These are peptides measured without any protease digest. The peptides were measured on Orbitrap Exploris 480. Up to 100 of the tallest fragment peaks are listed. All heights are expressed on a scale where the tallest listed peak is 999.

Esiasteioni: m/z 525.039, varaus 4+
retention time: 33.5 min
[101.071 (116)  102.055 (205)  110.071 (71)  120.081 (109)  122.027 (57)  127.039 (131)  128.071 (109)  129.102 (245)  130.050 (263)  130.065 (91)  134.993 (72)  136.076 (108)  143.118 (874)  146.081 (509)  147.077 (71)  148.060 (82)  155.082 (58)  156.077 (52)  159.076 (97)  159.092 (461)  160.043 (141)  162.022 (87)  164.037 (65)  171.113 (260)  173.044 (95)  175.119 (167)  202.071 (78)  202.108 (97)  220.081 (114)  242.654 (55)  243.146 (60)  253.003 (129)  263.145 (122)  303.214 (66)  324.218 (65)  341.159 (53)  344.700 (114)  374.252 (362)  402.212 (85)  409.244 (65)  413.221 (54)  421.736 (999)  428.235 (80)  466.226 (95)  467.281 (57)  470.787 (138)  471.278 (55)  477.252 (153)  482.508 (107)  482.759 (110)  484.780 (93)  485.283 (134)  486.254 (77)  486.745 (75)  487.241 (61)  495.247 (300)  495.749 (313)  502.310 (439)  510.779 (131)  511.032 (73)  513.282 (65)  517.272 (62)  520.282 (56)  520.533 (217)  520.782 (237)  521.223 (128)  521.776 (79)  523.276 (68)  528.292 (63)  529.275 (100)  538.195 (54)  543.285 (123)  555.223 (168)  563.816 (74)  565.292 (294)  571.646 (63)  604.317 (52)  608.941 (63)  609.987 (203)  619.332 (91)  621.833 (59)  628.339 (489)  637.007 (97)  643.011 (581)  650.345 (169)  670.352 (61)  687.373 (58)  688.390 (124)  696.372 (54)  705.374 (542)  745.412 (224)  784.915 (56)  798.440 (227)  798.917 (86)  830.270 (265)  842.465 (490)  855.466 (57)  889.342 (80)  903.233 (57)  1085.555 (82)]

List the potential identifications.
GLVDREKGLSAEPGWQAKR (almost certain)

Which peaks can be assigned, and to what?
imm Q: 101.071
imm E: 102.055
a2: 143.118
internal-PG: 155.082
internal-SA: 159.076
imm W: 159.092
b2: 171.113
y1: 175.119
y4-NH3 2+: 243.146
y2: 303.214
internal-PGW: 341.159
y5 2+: 344.700
y3: 374.252
y7-NH3 2+: 413.221
y7 2+: 421.736
b8 2+: 428.235
y8-H2O 2+: 477.252
y17 4+: 482.508
y17 4+ iso1: 482.759
b9 2+: 484.780
y4-NH3: 485.283
y8 2+: 486.254
y4: 502.310
y18 4+: 510.779
y18 4+ iso1: 511.032
precursor-H2O 4+: 520.533
precursor-NH3 4+: 520.782
y9 2+: 521.776
b10 2+: 528.292
internal-DREK: 529.275
b11 2+: 563.816
y10 2+: 565.292
y15 3+: 571.646
y16 3+: 609.987
b12-H2O 2+: 619.332
y11 2+: 621.833
b12 2+: 628.339
y17 3+: 643.011
y12 2+: 650.345
b6: 670.352
y5: 688.390
b14-H2O 2+: 696.372
b14 2+: 705.374
y6: 745.412
y7: 842.465
b8: 855.466